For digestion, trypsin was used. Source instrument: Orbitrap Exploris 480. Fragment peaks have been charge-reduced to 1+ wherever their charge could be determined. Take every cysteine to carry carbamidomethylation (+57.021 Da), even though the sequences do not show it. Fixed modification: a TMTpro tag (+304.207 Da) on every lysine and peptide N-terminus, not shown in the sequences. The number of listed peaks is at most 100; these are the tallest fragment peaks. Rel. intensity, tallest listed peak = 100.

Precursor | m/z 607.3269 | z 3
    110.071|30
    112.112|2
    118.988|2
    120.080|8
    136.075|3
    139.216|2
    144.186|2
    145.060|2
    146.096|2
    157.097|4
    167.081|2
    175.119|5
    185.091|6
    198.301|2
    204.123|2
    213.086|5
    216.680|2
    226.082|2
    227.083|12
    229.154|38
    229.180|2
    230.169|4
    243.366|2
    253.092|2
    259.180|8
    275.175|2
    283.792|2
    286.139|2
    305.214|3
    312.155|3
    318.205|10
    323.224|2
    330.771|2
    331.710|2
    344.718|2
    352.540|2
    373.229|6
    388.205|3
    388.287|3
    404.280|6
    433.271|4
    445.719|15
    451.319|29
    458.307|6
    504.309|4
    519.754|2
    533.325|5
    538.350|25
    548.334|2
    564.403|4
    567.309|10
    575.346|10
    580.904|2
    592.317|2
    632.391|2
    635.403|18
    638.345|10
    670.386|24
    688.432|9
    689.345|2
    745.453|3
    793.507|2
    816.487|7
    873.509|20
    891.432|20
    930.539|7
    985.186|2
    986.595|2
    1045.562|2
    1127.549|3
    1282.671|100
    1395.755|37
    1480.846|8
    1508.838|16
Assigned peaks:
  110.071 immonium H
  120.080 immonium F
  175.119 y1
  305.214 intact tag
  388.205 b4 2+
  445.719 b5 2+
  567.309 b2
  638.345 b3
  670.386 y6
  930.539 y8
  1045.562 y9
Assignment: FDAHDFLPEVVAR
Conf.: firm, 99%
Modified residues: only the fixed ones; Elemental formula: C78[13C]7H127N19[15N]2O23; Error: -0.0 ppm; Share of listed intensity explained: 19%; Backbone bonds with an ion: 6 of 12; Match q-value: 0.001; Measured neutral mass: 1818.959 Da